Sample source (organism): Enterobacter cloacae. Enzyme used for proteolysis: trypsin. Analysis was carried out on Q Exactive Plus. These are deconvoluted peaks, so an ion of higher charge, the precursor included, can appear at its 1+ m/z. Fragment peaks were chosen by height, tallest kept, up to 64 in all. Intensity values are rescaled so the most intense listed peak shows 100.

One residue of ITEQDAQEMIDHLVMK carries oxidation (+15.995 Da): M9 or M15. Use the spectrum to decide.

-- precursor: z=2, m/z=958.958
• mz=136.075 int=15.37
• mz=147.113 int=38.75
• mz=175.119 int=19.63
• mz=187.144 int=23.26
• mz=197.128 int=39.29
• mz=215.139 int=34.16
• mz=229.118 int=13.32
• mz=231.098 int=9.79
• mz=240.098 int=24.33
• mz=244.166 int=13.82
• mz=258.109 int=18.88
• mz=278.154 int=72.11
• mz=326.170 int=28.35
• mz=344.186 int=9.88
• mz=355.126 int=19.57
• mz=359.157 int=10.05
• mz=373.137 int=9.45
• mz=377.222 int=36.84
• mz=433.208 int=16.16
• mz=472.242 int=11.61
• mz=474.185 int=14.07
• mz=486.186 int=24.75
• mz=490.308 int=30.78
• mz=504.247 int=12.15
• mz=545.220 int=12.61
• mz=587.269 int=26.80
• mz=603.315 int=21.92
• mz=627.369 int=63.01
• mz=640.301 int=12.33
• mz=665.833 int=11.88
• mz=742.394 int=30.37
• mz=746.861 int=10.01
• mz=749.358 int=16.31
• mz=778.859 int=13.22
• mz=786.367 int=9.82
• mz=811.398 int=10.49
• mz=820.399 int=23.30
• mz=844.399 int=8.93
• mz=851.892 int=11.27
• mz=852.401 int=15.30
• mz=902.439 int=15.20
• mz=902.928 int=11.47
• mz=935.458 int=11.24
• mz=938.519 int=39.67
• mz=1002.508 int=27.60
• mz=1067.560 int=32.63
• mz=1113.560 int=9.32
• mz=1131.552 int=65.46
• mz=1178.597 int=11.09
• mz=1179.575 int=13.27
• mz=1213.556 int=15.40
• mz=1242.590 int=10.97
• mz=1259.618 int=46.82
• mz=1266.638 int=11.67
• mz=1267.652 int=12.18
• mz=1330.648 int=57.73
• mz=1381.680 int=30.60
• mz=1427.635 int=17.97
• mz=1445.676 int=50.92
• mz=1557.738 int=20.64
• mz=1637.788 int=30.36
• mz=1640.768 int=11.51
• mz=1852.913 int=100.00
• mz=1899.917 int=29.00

For y2 at 278.154, y3 at 377.222 and y5 at 627.369, M9 gives a match and placement on M15 gives none. The answer is M9, corresponding to ITEQDAQEM[+15.9949]IDHLVMK.

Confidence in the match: 0.99
Ions assigned: y1 (147.11) | a2 (187.14) | b2-H2O (197.13) | b2 (215.14) | int ID (229.12) | int TE (231.10) | int EQ-H2O (240.10) | int EQ (258.11) | y2 (278.15) | b3-H2O (326.17) | b3 (344.19) | int EQD-H2O (355.13) | int TEQ (359.16) | int EQD (373.14) | y3 (377.22) | b4 (472.24) | int TEQD (474.19) | y4 (490.31) | b5 (587.27) | y5 (627.37) | b6-H2O (640.30) | y11(2+) (665.83) | y6 (742.39) | y13-NH3(2+) (778.86) | b7 (786.37) | b14-H2O(2+) (811.40) | b14(2+) (820.40) | y14(2+) (851.89) | y14(2+) 13C (852.40) | y8-CH4SO (938.52) | y8 (1002.51) | y9-CH4SO (1067.56) | y9-H2O (1113.56) | y9 (1131.55) | y10-NH3 (1242.59) | y10 (1259.62) | y11 (1330.65) | y12-CH4SO (1381.68) | b12 (1427.64) | y12 (1445.68)